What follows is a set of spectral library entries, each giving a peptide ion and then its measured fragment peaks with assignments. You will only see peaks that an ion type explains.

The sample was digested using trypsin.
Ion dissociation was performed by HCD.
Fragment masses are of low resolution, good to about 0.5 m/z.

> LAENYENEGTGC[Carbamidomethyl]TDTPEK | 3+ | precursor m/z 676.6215
```
147.1 : 20% = y1
157.2 : 49% = a2
185.2 : 36% = b2
258.2 : 9% = y2-H2O
276.2 : 12% = y2
355.3 : 9% = y3-H2O
373.3 : 100% = y3
374.2 : 21% = y3 isotope
474.3 : 43% = y4
475.3 : 12% = y4 isotope
589.4 : 25% = y5
590.4 : 10% = y5 isotope
591.4 : 15% = b5
690.5 : 29% = y6
691.4 : 12% = y6 isotope
850.5 : 20% = y7
907.5 : 23% = y8
908.5 : 13% = y8 isotope
```
Reliability: secure, 99%